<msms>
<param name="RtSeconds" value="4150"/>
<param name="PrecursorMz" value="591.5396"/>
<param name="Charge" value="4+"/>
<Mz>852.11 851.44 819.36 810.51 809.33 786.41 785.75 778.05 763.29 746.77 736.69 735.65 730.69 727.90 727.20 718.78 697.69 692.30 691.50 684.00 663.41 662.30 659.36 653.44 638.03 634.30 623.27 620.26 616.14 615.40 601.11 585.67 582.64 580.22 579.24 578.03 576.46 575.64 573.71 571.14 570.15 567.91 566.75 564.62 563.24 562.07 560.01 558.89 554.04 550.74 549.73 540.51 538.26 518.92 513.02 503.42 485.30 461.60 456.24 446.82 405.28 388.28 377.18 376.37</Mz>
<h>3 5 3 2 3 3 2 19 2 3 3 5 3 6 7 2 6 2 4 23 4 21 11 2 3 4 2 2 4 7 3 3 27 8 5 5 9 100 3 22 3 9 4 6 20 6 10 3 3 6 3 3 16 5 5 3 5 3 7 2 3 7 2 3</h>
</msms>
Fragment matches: 388.28 [y3 +NVR], 684.00 [y11 2+], 778.05 [y13 2+ +TS], 563.24 [b3 +[+229.1629]-FGE], 662.30 [b4 +V], 659.36 [b15 3+], 567.91 [b8 2+ or y14 3+], 663.41 [b4 isotope]
Assignment: [+229.1629]-FGEVM[+15.9949]TSHERPTGWDNVR
Probability correct: 99%
Lower-ranked matches: none close
Elemental formula: C99[13C]4H156N29[15N]O32S; Calculated monoisotopic mass: 2362.1327 Da; Error: -1.4 ppm; Intensity explained: 23%; Backbone bonds with an ion: 5 of 17; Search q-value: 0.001; Precursor neutral mass: 2362.129 Da; Stretches of unproven order: F1-E3, T6-S7, H8-D15, N16-R18

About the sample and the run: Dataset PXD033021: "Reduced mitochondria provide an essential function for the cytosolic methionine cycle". Organism(s): Paratrimastix pyriformis. Digestion protease: trypsin. Acquisition details: instrument Orbitrap Fusion, fragmentation CID. Expect fragment mass errors of up to 0.5 m/z.